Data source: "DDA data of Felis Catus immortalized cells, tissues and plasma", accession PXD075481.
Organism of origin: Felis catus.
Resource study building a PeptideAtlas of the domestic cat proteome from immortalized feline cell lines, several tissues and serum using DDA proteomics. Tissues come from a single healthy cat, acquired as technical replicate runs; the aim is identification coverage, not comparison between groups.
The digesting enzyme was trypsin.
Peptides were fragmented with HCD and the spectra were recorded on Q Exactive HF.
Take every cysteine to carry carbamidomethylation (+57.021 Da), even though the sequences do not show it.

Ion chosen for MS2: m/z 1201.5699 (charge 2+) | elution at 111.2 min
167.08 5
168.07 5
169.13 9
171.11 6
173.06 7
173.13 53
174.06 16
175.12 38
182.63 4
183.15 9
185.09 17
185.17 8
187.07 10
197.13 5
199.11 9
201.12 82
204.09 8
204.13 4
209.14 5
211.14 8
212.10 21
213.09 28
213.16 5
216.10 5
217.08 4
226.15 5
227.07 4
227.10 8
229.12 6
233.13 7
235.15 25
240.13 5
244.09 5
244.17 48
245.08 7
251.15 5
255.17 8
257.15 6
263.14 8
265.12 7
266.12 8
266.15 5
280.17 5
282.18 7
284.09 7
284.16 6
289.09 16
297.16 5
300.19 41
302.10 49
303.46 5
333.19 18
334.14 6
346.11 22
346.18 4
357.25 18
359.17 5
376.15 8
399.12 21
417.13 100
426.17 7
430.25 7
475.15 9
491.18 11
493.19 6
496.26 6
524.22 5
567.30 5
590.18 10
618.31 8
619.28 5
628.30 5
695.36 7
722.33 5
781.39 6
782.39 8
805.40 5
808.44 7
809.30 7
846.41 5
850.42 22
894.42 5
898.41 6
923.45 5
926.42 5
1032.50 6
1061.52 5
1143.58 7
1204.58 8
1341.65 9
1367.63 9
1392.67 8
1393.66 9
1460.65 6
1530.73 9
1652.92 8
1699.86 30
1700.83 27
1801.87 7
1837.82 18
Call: [+42.0106]-MDGEDIPNFSSLKEETAYWK, 0.90
Molecular formula: C107H156N24O37S; Calculated mass: 2401.0784 Da; Precursor error: +19.5 ppm; Cleavages seen: 11 of 19; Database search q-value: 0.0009; Source protein: Nuclear distribution protein nudE-like 1 (NDEL1, A0ABI7YRW8); Residues: 1-20; Species: Felis catus; Residues the ladder does not order: P7-F9, S10-K13, E14-T16, W19-K20
Annotation:
174.06,b1
289.09,b2
333.19,y2
346.11,b3
475.15,b4
496.26,y3
567.30,y4
590.18,b5
850.42,y14^2
926.42,y7
1341.65,y11
1699.86,y14